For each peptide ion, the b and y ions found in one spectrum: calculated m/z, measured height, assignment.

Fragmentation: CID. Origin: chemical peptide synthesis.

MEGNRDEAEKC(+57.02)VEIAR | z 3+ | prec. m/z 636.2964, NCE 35
(180.1237,1) [y3++]; (246.1561,3) [y2]; (261.0904,4) [b2]; (294.1792,1) [y5++]
(318.1118,1) [b3]; (352.1451,1) [b6++]; (359.2401,16) [y3]; (374.1945,9) [y6++]
(416.6663,1) [b7++]; (432.1548,1) [b4]; (438.2420,24) [y7++]; (452.1849,2) [b8++]
(488.2827,39) [y4]; (502.7633,6) [y8++]; (516.7062,2) [b9++]; (538.2819,29) [y9++]
(580.7537,5) [b10++]; (587.3511,52) [y5]; (588.2559,23) [b5]; (602.8032,46) [y10++]
(660.7690,31) [b11++]; (703.2828,40) [b6]; (710.3032,11) [b12++]; (738.3672,2) [y12++]
(747.3818,100) [y6]; (774.8245,12) [b13++]; (795.3887,2) [y13++]; (823.8994,45) [y14++]
(831.3665,5) [b14++]; (832.3254,27) [b7]; (866.8851,5) [b15++]; (875.4767,15) [y7]
(888.4207,26) [y15++]; (903.3625,17) [b8]; (1004.5193,4) [y8]; (1032.4052,56) [b9]
(1075.5564,1) [y9]; (1160.5001,13) [b10]; (1204.5990,1) [y10]; (1319.6260,1) [y11]
(1320.5308,1) [b11]; (1419.5991,1) [b12]

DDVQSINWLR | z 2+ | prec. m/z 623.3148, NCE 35
(175.1190,2) [y1]; (231.0612,7) [b2]; (288.2030,25) [y2]; (330.1296,19) [b3]
(351.2083,2) [y5++]; (458.1881,44) [b4]; (458.7536,44) [y7++]; (474.2823,33) [y3]
(508.2878,48) [y8++]; (545.2202,22) [b5]; (565.8013,14) [y9++]; (588.3253,80) [y4]
(658.3043,25) [b6]; (701.4093,34) [y5]; (772.3472,19) [b7]; (788.4413,100) [y6]
(916.4999,49) [y7]; (958.4265,11) [b8]; (1015.5684,4) [y8]; (1071.5105,21) [b9]
(1130.5953,2) [y9]

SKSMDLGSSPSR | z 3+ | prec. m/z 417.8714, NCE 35
(175.1190,6) [y1]; (180.1055,9) [y3++]; (216.1343,13) [b2]; (223.6215,14) [y4++]
(262.1510,4) [y2]; (267.1375,12) [y5++]; (275.1205,2) [b5++]; (295.6483,9) [y6++]
(303.1663,5) [b3]; (331.6625,29) [b6++]; (352.1903,8) [y7++]; (359.2037,100) [y3]
(360.1733,46) [b7++]; (403.6893,46) [b8++]; (409.7038,7) [y8++]; (434.2068,4) [b4]
(446.2358,36) [y4]; (447.2053,40) [b9++]; (475.2240,3) [y9++]; (495.7317,1) [b10++]
(518.7401,7) [y10++]; (533.2678,21) [y5]; (539.2477,2) [b11++]; (549.2337,32) [b5]
(582.7875,1) [y11++]; (590.2892,22) [y6]; (662.3178,23) [b6]; (703.3734,1) [y7]
(719.3392,13) [b7]; (806.3713,6) [b8]; (818.4003,1) [y8]; (893.4033,3) [b9]
(949.4407,1) [y9]